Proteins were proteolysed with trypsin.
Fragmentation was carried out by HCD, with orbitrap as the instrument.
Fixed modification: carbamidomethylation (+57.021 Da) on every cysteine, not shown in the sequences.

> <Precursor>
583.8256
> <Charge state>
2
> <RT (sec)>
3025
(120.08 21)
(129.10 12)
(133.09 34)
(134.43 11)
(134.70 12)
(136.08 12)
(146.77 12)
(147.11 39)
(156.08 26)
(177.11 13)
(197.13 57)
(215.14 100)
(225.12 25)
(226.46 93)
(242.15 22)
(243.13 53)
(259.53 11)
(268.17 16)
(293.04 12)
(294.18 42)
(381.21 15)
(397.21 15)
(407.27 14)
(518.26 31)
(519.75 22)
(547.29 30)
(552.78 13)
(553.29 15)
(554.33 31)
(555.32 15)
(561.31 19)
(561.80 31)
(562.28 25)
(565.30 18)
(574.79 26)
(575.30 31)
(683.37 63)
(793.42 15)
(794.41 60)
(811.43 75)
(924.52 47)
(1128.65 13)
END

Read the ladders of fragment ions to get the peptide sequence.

A precursor at m/z 583.8256 with charge 2+ means a neutral mass of 1165.637 Da.

y ions: C-terminus first, starting mass water plus a proton (19.018):
y1 147.11: +128.09 = K
y2 294.18: +147.07 = F
y3 407.27: +113.09 = L/I
y4 554.33: +147.06 = F
y5 683.37: +129.04 = E
y6 811.43: +128.06 = Q
y7 924.52: +113.09 = L/I
Remaining mass between the last y ion and MH+: 242.12 = a mass that would fit E + L/I, or K + N

Partial sequence: [gap 242.12]LQEFLFK. Each L may be isoleucine.

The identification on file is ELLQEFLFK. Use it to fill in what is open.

242.12 Da is EL, whose residues add up to 242.127.
Whole peptide: calculated 1165.638 Da, measured 1165.637.

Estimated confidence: 0.99
Explained peaks: 120.08: immonium F | 129.10: y1-H2O | 147.11: y1 | 215.14: a2 | 225.12: b2-H2O | 242.15: int. LQ | 243.13: b2 | 294.18: y2 | 397.21: y6-H2O^2+ | 407.27: y3 | 518.26: int. LQEF | 554.33: y4 | 683.37: y5 | 793.42: y6-H2O | 794.41: y6-NH3 | 811.43: y6 | 924.52: y7